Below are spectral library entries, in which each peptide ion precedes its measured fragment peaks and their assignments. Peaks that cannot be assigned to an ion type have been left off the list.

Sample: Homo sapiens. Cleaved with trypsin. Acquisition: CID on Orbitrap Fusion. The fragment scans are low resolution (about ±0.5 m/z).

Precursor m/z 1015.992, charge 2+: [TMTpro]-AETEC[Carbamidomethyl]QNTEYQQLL
373.29[67] [y3] 501.34[93] [y4] 505.31[67] [b2] 664.43[157] [y5] 665.43[63] [y5 13C]
735.41[267] [b4] 736.41[86] [b4 13C] 894.59[1000] [y7] 895.73[76] [y7 13C] 1137.56[143] [b7]
1138.51[107] [b7 13C] 1238.58[181] [b8] 1239.61[87] [b8 13C] 1296.60[114] [y10] 1367.63[469] [b9]
1368.62[380] [b9 13C] 1530.70[261] [b10] 1531.67[272] [b10 13C] 1658.72[160] [b11] 1659.74[191] [b11 13C]
Posterior probability: 0.99